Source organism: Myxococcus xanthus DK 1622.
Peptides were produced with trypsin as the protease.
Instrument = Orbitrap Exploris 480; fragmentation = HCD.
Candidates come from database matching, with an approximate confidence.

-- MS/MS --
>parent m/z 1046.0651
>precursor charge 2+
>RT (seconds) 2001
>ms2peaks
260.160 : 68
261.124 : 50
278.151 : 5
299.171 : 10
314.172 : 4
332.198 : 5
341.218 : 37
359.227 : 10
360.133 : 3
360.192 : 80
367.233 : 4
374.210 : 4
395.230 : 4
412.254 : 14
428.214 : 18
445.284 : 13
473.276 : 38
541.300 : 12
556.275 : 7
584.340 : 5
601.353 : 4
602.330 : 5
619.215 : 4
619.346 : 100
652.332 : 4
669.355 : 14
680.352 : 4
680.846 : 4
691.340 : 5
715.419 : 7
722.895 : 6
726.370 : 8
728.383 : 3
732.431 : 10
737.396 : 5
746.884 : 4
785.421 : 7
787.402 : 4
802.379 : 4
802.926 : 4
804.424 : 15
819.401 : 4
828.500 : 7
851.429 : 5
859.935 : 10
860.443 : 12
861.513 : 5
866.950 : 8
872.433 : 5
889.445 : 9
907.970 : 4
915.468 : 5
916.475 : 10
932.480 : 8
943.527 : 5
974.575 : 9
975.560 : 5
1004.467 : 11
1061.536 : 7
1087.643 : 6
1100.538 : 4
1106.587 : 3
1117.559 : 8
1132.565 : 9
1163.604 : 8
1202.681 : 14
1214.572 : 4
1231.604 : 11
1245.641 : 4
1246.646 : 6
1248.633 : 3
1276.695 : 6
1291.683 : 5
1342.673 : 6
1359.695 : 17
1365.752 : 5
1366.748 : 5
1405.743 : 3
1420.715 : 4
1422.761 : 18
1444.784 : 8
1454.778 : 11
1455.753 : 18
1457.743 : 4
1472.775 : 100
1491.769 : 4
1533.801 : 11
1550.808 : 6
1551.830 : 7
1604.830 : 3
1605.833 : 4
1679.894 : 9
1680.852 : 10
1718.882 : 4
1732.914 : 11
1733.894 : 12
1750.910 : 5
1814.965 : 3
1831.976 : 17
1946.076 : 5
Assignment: INLAEQGYDLNKIPYVIQ
Estimated confidence: strong, 90%
Mods: none | Calculated monoisotopic mass: 2090.1048 Da | Matched intensity: 77% | Backbone bonds with an ion: 15 of 17 | Measured neutral mass: 2090.116 Da | Order not fixed by the main ion series: I1-N2, I17-Q18
Fragment matches: y2 at 260.160, y3 at 359.227, y5 at 619.346, y6 at 732.431, y8 at 974.575, y9 at 1087.643, y10 at 1202.681, y11 at 1365.752, y12 at 1422.761, y13 at 1550.808, y14 at 1679.894, y15 at 1750.910, y16++ at 932.480, b3 at 341.218, b4 at 412.254, b5 at 541.300, b6 at 669.355, b7 at 726.370, b8 at 889.445, b9 at 1004.467, b10 at 1117.559, b11 at 1231.604, b12 at 1359.695, b12++ at 680.352, b13 at 1472.775, b14++ at 785.421, b15 at 1732.914, b15++ at 866.950, b16 at 1831.976, b16++ at 916.475, y5-NH3 at 602.330, y12-NH3 at 1405.743, y13-NH3 at 1533.801, y15-NH3 at 1733.894, b4-NH3 at 395.230, b6-NH3 at 652.332, b10-NH3 at 1100.538, b11-NH3 at 1214.572, b12-NH3 at 1342.673, b13-H2O at 1454.778, b13-NH3 at 1455.753, b13-NH3++ at 728.383, b14-H2O at 1551.830, b16-NH3 at 1814.965, b16-NH3++ at 907.970, a13 at 1444.784, internal PY at 261.124, internal NLA at 299.171, internal LAE at 314.172, internal PYV at 360.192, internal IPY at 374.210, internal NLAE at 428.214, internal IPYV at 473.276, y11 isotope at 1366.748